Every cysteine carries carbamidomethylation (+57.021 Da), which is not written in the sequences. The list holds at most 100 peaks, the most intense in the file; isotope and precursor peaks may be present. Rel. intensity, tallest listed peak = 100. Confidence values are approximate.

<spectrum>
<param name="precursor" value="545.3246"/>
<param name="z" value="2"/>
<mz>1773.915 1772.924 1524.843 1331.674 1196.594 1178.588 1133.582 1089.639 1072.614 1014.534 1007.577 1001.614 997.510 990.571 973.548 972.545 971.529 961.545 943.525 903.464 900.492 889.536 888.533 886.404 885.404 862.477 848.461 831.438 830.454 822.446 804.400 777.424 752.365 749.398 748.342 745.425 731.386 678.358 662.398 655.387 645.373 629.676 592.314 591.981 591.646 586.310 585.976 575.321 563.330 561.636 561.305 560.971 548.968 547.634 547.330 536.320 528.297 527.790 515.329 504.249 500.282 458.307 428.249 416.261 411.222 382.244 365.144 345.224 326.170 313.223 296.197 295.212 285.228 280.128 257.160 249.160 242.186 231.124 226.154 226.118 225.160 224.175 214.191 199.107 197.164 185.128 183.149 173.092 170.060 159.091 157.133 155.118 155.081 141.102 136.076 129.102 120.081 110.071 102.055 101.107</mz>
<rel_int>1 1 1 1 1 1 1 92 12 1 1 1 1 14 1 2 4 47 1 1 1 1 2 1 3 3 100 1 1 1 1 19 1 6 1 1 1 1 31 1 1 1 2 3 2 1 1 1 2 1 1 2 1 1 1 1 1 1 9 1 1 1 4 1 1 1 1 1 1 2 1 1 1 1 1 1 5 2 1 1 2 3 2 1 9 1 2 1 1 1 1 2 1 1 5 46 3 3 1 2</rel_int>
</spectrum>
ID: KIADFGLARV - 0.98
PTMs: none
Precursor mass error: +0.4 ppm
Explained intensity: 67%
Cleavages seen: 7 of 9
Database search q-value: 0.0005
Measured neutral mass: 1088.635 Da
Order not shown by the fragments: A8-V10
Marked peaks: 848.461 -> y_8; 1089.639 -> precursor; 961.545 -> y_9; 662.398 -> y_6; 777.424 -> y_7; 515.329 -> y_5; 242.186 -> b_2; 428.249 -> b_4; 120.081 -> F immonium; 224.175 -> b_2-18; 214.191 -> a_2; 225.160 -> b_2-17; 313.223 -> b_3; 101.107 -> a_1; 345.224 -> y_3; 575.321 -> b_5; 458.307 -> y_4; 285.228 -> a_3; 536.320 -> precursor-18^2; 745.425 -> b_7; 295.212 -> b_3-18; 645.373 -> y_6-17; 296.197 -> b_3-17; 411.222 -> b_4-17; 830.454 -> y_8-18; 831.438 -> y_8-17; 157.133 -> internal IA-28; 257.160 -> y_2-17; 185.128 -> internal IA

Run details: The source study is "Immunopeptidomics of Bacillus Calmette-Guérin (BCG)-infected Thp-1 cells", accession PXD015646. The sample: organism: Homo sapiens infected with Mycobacterium bovis BCG; strain: THP-1; material: macrophage-like cells (PMA-differentiated); treatment: infection with BCG-GFP; extract: HLA class I-bound peptides (W6/32 immunoprecipitation); fraction: pooled even HPLC fractions. These are peptides measured without any protease digest. Note that the instrument was Orbitrap Fusion Lumos.